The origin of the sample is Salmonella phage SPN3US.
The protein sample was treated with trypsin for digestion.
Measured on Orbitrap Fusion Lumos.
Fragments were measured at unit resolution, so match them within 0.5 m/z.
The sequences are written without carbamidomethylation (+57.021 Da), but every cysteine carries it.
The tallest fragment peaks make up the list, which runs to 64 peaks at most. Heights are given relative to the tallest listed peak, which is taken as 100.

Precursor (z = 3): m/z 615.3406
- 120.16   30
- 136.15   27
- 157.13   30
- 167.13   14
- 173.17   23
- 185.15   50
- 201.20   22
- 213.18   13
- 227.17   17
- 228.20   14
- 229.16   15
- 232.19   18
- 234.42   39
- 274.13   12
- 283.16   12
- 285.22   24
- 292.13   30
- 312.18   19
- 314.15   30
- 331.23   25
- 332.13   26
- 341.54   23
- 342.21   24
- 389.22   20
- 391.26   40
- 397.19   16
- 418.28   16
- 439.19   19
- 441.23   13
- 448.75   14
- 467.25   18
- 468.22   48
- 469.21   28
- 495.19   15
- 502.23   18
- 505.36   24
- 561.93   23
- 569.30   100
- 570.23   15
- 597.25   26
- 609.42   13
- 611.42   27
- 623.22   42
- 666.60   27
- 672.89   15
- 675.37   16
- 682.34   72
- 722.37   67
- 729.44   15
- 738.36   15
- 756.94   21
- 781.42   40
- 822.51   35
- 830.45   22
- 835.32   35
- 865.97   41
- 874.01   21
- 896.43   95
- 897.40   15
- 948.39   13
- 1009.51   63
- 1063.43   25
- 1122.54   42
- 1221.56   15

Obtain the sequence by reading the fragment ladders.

The 3+ precursor ion, m/z 615.3406, has neutral mass 1843.000 Da.

y ladder, starting at 19.018 for water plus a proton, read from the C-terminus:
y2 232.19: +213.17 = a gap consistent with G + R, or N + V
y3 331.23: +99.04 = V
y4 468.22: +136.99 = H
y5 569.30: +101.08 = T
y6 682.34: +113.04 = L/I
y7 781.42: +99.08 = V
y8 896.43: +115.01 = D
y9 1009.51: +113.08 = L/I
y10 1122.54: +113.03 = L/I
y11 1221.56: +99.02 = V
Between the last y ion and the whole peptide (MH+): 622.45 = a stretch that the mass alone does not identify

Take a proton (1.007) as the start and read the b series from the N-terminus:
b2 185.15: +184.14 = a gap consistent with A + L/I, or P + S
b3 332.13: +146.98 = F
b4 495.19: +163.06 = Y
b5 623.22: +128.03 = K/Q
b6 722.37: +99.15 = V
b8 948.39: +226.02 = a gap consistent with E + P, or L/I + L/I
b9 1063.43: +115.04 = D

Sequence with mass gaps: <184.14>FY(K/Q)VLLDVLTHV<213.17>. L stands for leucine or isoleucine, which have the same mass.

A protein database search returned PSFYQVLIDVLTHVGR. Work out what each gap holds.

The gap of 184.14 is PS, calculated 184.085.
The gap of 213.17 is GR, calculated 213.123.
Whole peptide: calculated 1842.999 Da, measured 1843.000.

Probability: 0.99
Identified fragments:
* 232.19 = y2
* 331.23 = y3
* 468.22 = y4
* 569.30 = y5
* 285.22 = y5 2+
* 682.34 = y6
* 781.42 = y7
* 391.26 = y7 2+
* 896.43 = y8
* 448.75 = y8 2+
* 1009.51 = y9
* 505.36 = y9 2+
* 1122.54 = y10
* 561.93 = y10 2+
* 1221.56 = y11
* 611.42 = y11 2+
* 675.37 = y12 2+
* 756.94 = y13 2+
* 830.45 = y14 2+
* 874.01 = y15 2+
* 185.15 = b2
* 332.13 = b3
* 495.19 = b4
* 623.22 = b5
* 722.37 = b6
* 948.39 = b8
* 1063.43 = b9
* 157.13 = a2 or y1-H2O
* 314.15 = y3-NH3 or b3-H2O
* 835.32 = b7 or b15 2+
* 609.42 = parent-H2O 3+
* 120.16 = immonium F
* 136.15 = immonium Y
* 570.23 = y5 isotope
* 897.40 = y8 isotope